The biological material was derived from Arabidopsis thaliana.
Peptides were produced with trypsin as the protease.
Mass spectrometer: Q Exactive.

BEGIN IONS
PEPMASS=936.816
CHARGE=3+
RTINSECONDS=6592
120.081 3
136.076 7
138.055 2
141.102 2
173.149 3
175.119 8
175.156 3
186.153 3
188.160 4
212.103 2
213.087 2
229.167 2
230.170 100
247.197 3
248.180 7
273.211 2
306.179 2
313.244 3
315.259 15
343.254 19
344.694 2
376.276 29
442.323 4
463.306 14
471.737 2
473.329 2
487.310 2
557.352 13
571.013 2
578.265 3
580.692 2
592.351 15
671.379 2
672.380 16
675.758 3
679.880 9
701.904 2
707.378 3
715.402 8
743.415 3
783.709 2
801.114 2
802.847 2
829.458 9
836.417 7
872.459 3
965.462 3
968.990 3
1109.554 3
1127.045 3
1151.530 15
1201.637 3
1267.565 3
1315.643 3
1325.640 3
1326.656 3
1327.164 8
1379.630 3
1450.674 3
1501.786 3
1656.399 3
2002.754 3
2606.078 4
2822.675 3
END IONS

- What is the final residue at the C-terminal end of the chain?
  K, lysine.

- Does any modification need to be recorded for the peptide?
  Yes, it carries a TMT 6/10/11-plex tag on the N-terminus, a TMT 6/10/11-plex tag on K7 and a TMT 6/10/11-plex tag on K19.

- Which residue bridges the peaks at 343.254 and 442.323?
  The spacing comes out at 99.069. That corresponds to valine (V), residue mass 99.068.

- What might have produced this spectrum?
  [+229.1629]-IVDDAEK[+229.1629]EAIDGEEEDESK[+229.1629] - 0.99

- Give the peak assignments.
  whole tag = 230.170; a1 = 315.259; b1 = 343.254; y1 = 376.276; b2 = 442.323; y2 = 463.306; EK[+229.1629] internal = 487.310; b3 = 557.352; y3 = 592.351; b4 = 672.380; b8^2 = 679.880; y4 = 707.378; b9^2 = 715.402; b5 = 743.415; b11^2 = 829.458; y5 = 836.417; b6 = 872.459; y6 = 965.462; y13^2 = 968.990; y8 = 1151.530; y10 = 1379.630; y11 = 1450.674

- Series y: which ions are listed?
  y1, y2, y3, y4, y5, y6, y8, y10, y11 and y13.

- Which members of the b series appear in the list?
  b1, b2, b3, b4, b5, b6, b8, b9 and b11.